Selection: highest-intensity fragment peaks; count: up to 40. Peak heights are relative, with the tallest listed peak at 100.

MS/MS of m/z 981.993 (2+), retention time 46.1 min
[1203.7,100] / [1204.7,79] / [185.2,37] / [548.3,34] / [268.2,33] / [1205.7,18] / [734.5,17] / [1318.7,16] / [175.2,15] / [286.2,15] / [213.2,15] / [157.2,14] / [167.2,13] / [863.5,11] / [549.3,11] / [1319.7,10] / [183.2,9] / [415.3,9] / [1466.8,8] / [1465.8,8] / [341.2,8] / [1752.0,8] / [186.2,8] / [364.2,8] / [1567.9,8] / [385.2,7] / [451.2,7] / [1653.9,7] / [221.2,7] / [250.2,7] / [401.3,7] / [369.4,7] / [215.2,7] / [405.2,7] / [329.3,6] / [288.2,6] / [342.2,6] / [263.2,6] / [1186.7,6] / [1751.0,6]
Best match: IVPSTFDPNEEGEFLLR
Est. probability: 99%
Competing matches: none in contention
Modifications: none | Formula: C89H135N21O29 | Share of listed intensity explained: 69% | Backbone bonds with an ion: 11 of 16 | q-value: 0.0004 | From protein: Calpain-B isoform X1 (Calpb, A0A7M7MWP8) | Location: 559-575 | Protein's organism: Apis mellifera | Precursor neutral mass: 1961.971 Da | Peptide ends: one end was not made by the enzyme | Residues the ladder does not order: I1-V2, S4-T5, P8-E10, G12-E13
Fragment ions: y1-H2O = 157.2, y1 = 175.2, a2 = 185.2, b2 = 213.2, y2 = 288.2, a4 = 369.4, y3 = 401.3, y4 = 548.3, y4 M+1 = 549.3, y6 = 734.5, y7 = 863.5, y10-NH3 = 1186.7, y10 = 1203.7, y10 M+1 = 1204.7, y11 = 1318.7, y11 M+1 = 1319.7, y12 = 1465.8, y12 M+1 = 1466.8, y14 = 1653.9, y15 = 1751.0, y15 M+1 = 1752.0

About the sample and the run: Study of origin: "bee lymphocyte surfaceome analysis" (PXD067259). Origin (species): Apis mellifera. The sample: material: hemocytes; extract: cell-surface tryptic shaving peptides. The proteins were cleaved with trypsin. The spectra come from Orbitrap Exploris 240, and fragmentation was by HCD. MS2 resolution: low (0.5 m/z tolerance).